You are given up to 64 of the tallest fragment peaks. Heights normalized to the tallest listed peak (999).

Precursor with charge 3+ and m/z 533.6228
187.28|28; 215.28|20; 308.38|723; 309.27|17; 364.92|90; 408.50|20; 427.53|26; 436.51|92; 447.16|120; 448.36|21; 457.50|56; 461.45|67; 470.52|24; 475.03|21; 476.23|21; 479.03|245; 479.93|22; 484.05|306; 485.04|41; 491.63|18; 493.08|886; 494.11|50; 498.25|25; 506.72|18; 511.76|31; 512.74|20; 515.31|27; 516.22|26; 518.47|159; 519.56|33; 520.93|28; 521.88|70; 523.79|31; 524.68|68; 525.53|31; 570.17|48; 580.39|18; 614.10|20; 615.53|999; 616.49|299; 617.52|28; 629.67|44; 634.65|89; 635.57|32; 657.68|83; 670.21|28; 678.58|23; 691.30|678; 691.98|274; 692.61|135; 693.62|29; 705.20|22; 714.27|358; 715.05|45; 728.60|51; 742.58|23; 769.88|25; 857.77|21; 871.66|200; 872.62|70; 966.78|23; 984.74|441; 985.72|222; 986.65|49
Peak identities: {"308.38": "y7++", "364.92": "y8++", "436.51": "b8++", "461.45": "y5+", "484.05": "b9-H2O++", "493.08": "b9++", "518.47": "y6+", "519.56": "y6+ M+1", "570.17": "b11++", "615.53": "y7+", "616.49": "y7+ M+1", "657.68": "y13++", "714.27": "y14++", "728.60": "y8+", "742.58": "b7+", "857.77": "y9+", "871.66": "b8+", "872.62": "b8+ M+1", "984.74": "b9+", "985.72": "b9+ M+1"}
Candidate peptides:
1. ATLAHTFELPGGASVK [high]
Formula: C72H115N19O22
Calculated monoisotopic mass: 1597.8464 Da
Bonds covered: 7 of 15

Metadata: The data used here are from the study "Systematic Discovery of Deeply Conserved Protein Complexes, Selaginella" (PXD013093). The sample material stems from Selaginella moellendorffii. Recorded for this sample: run type: fraction series; material: green tissue; extract: native protein extract, size exclusion chromatography; fraction: SEC fraction 23. Enzyme: trypsin. The data come from Orbitrap Fusion Lumos. Fragment tolerance: 0.5 m/z.